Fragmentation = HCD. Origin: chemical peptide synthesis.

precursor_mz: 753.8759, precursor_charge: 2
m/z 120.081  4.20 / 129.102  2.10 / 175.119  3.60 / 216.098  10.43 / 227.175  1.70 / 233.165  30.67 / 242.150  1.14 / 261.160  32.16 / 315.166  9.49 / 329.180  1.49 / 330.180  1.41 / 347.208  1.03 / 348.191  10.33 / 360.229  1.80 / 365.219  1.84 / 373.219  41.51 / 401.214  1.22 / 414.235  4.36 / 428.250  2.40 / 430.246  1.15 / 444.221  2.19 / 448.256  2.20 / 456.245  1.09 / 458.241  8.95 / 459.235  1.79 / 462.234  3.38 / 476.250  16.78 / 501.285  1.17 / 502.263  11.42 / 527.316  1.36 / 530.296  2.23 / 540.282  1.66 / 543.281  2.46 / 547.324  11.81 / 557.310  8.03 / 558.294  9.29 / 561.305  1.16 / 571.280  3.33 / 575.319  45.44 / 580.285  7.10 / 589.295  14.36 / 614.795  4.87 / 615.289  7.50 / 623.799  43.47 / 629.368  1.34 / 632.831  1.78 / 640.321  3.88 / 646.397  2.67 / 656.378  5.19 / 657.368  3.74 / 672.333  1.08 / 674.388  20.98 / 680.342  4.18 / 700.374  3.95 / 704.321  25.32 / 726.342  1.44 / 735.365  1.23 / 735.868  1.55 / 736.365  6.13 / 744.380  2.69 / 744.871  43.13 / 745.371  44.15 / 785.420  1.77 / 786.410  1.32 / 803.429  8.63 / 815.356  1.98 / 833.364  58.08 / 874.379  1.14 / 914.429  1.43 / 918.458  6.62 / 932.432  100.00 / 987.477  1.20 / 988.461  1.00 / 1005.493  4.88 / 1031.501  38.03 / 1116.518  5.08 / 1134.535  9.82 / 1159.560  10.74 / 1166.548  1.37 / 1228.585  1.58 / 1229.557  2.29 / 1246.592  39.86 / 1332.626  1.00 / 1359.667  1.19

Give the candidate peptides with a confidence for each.
FLSQVVEDSEPTR (secure)

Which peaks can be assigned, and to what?
y1	175.119
y3	373.219
y4	502.263
y5	589.295
y6	704.321
y7	833.364
y8	932.432
y9	1031.501
y10	1159.560
y10(2+)	580.285
y11	1246.592
y11(2+)	623.799
y12	1359.667
y12(2+)	680.342
b2	261.160
b3	348.191
b4	476.250
b5	575.319
b6	674.388
b7	803.429
b8	918.458
b9	1005.493
b10	1134.535
b12	1332.626
y5-H2O	571.280
y7-H2O	815.356
y8-H2O	914.429
y11-H2O	1228.585
y11-NH3	1229.557
y11-H2O(2+)	614.795
y11-NH3(2+)	615.289
b3-H2O	330.180
b4-H2O	458.241
b5-H2O	557.310
b5-NH3	558.294
b6-H2O	656.378
b7-H2O	785.420
b7-NH3	786.410
b9-H2O	987.477
b9-NH3	988.461
b10-H2O	1116.518
a2	233.165
a4	448.256
a5	547.324
a6	646.397
precursor-H2O(2+)	744.871
internal-SQ	216.098
internal-SQV	315.166
internal-LSQ	329.180
internal-SQVV	414.235
internal-LSQV	428.250
internal-QVVE	456.245
Imm-F	120.081
precursor-H2O(2+) iso1	745.371

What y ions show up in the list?
y1, y3, y4, y5, y6, y7, y8, y9, y10, y11 and y12.

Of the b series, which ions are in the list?
b2, b3, b4, b5, b6, b7, b8, b9, b10 and b12.

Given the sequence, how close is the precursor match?
That is an error of +0.7 ppm, since the calculated m/z is 753.8754.

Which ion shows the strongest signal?
m/z 932.432 represents y8, namely the last 8 residues (VEDSEPTR), charge 1+.